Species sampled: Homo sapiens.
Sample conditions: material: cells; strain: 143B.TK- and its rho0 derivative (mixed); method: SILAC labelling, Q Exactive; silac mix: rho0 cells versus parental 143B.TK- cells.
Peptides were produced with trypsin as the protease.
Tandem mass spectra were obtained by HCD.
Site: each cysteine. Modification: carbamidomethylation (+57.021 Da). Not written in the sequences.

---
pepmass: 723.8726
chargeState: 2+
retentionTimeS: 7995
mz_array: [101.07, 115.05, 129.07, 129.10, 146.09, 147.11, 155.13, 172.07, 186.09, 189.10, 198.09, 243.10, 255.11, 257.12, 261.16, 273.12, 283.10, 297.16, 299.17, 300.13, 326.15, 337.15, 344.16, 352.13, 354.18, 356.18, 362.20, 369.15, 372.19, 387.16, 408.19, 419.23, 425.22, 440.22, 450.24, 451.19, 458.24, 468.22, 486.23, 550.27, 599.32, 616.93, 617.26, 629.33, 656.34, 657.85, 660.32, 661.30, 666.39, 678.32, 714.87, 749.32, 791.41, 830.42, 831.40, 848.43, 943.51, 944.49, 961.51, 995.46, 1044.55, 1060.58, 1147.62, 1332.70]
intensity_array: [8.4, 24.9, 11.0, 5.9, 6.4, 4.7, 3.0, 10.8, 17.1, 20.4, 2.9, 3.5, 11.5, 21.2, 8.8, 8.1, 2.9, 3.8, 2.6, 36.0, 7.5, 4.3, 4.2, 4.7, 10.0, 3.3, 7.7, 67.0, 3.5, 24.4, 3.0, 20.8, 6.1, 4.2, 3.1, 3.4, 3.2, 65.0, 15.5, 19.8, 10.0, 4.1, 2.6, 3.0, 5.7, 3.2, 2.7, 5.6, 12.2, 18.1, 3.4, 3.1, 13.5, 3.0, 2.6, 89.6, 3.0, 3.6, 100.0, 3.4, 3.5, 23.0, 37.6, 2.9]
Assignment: (carb)-AGQSVIGLQMGTNK, probability 99%
Modifications: carbamylation on the N-terminus; Theoretical neutral mass: 1445.7297 Da; Error: +0.7 ppm; Intensity explained: 82%; Protein: Calponin-3 (CNN3, Q15417); Location: 159-172; Precursor neutral mass: 1445.731 Da; Order taken from the database: none
Peaks accounted for: 101.07 imm(Q); 115.05 b(1); 129.10 y(1)-H2O; 147.11 y(1); 172.07 b(2); 186.09 internal GQ; 255.11 internal GQS-H2O; 261.16 y(2); 273.12 internal GQS; 283.10 b(3)-NH3; 299.17 internal GLQ; 300.13 b(3); 362.20 y(3); 369.15 b(4)-H2O; 372.19 internal GQSV; 387.16 b(4); 419.23 y(4); 458.24 a(5); 468.22 b(5)-H2O; 486.23 b(5); 550.27 y(5); 599.32 b(6); 629.33 y(12)-H2O^2; 656.34 b(7); 657.85 y(13)-H2O^2; 660.32 y(6)-H2O; 661.30 y(6)-NH3; 678.32 y(6); 714.87 parent-H2O^2; 791.41 y(7); 830.42 y(8)-H2O; 831.40 y(8)-NH3; 848.43 y(8); 943.51 y(9)-H2O; 944.49 y(9)-NH3; 961.51 y(9); 1060.58 y(10); 1147.62 y(11); 1332.70 y(13)